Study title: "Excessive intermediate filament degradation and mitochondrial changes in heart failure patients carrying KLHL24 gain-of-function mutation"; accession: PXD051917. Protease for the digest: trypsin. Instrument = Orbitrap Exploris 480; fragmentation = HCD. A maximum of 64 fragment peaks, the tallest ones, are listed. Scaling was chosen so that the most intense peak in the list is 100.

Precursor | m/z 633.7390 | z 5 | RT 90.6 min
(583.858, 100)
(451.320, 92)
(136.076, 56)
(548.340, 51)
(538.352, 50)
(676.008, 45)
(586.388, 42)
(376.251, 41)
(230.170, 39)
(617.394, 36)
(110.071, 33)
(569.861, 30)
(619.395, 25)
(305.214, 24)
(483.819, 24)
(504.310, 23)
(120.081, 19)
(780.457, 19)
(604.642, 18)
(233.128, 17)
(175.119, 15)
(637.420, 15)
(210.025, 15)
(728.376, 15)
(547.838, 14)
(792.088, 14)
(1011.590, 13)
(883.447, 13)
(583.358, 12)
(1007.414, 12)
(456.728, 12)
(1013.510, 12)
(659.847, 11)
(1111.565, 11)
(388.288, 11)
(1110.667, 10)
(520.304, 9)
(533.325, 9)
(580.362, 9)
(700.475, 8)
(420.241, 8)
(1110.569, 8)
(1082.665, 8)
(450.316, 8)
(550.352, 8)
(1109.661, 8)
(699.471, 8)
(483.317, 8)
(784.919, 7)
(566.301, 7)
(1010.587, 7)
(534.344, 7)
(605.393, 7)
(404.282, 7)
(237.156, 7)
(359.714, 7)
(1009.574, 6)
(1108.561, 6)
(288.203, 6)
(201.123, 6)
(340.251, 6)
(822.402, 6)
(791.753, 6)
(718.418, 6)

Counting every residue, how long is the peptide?
A total of 21 residues.

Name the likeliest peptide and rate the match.
* [+304.2071]-LYHAHTYQHLQDVDIEPYVSK[+304.2071]: near certain, 99%

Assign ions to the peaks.
451.320 (y_1+ +K[+304.2071]), 538.352 (y_2+ +S), 637.420 (y_3+ +V), 718.418 (b_3+ +[+304.2071]-LYH), 359.714 (b_3++), 659.847 (b_8++), 728.376 (b_9++ +H), 784.919 (b_10++ +L), 566.301 (b_11+++ +Q), 604.642 (b_12+++ +D), 1013.510 (b_14++ +VD), 676.008 (b_14+++), 1111.565 (y_16-NH3++), 110.071 (H immonium), 136.076 (Y immonium), 305.214 (whole tag)

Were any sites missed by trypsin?
None were missed.

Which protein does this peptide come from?
C-Jun-amino-terminal kinase-interacting protein 4 (SPAG9, O60271), residues 1114 to 1134.

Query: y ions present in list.
y1, y2 and y3.

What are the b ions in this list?
b3, b8, b9, b10, b11, b12 and b14.